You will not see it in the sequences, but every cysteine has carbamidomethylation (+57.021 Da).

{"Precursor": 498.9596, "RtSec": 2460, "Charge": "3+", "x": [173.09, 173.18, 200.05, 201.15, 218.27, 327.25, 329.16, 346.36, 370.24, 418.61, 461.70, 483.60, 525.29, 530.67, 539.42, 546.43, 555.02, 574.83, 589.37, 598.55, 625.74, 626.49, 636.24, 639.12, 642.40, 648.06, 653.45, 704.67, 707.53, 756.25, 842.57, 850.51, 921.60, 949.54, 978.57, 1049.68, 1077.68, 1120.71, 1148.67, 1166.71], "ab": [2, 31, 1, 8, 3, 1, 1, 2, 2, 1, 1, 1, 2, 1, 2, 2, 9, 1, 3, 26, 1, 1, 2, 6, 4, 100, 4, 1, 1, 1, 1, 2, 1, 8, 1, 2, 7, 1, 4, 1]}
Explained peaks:
218.27: y2
653.45: y6
555.02: y10 2+
598.55: y11 2+
648.06: y12 2+
842.57: b8
539.42: y5-NH3
589.37: y11-H2O 2+
639.12: y12-H2O 2+
173.18: a2
Proposed peptides:
1) SIVSPRTTPPLQAK, 0.99
Error: +0.3 ppm; Matched intensity: 74%; Backbone bonds with an ion: 5 of 13; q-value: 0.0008; Protein: Myelin basic protein (MBP, A0ABM5GB13); Precursor neutral mass: 1493.857 Da

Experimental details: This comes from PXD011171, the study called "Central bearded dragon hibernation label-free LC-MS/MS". Taxonomy: Pogona vitticeps. For digestion, trypsin was used. Run on Orbitrap Fusion Lumos. The fragment scans are low resolution (about ±0.5 m/z).